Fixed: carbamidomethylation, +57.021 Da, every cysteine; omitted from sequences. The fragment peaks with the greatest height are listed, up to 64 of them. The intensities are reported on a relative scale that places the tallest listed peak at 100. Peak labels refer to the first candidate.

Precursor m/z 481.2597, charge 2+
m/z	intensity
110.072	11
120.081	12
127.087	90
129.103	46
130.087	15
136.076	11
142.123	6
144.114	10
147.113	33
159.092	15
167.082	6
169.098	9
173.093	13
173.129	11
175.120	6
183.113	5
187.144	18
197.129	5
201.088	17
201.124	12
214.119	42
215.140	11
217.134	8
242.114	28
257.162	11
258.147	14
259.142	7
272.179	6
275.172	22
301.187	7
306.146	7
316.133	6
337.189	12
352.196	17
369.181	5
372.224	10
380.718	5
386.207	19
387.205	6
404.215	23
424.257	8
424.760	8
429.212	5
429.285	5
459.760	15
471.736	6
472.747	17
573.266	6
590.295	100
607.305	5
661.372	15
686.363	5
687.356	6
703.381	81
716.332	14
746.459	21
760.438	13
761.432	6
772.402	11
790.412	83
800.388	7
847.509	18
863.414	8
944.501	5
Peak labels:
147.113 y1 +K
275.172 y2 +Q
404.215 y3 +E
590.295 y4 +W
703.381 y5 +L
352.196 y5^2
790.412 y6 +S
259.142 b2 +K[+43.0058]S
372.224 b3 +L
687.356 b5 +WE
129.103 y1-18
130.087 y1-17
257.162 y2-18
258.147 y2-17
386.207 y3-18
573.266 y4-17
772.402 y6-18
242.114 b2-17
144.114 a1
472.747 p-17^2
173.129 internal SL-28
183.113 internal SL-18
201.124 internal SL
387.205 internal SLW
429.212 internal LWE
159.092 W immonium
Rank 1: K[+43.0058]SLWEQK - 60% or [+43.0058]-KSLWEQK - 30%
Protein's organism: Homo sapiens
Neutral mass: 960.505 Da

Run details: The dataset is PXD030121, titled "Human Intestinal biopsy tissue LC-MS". The biological material was derived from Homo sapiens. Recorded for this sample: material: colon biopsy tissue; clinical group: severe ulcerative colitis; treatment: none (no infliximab history). Enzyme: trypsin. The fragmentation method was HCD, and the measurements were made on Orbitrap Exploris 480.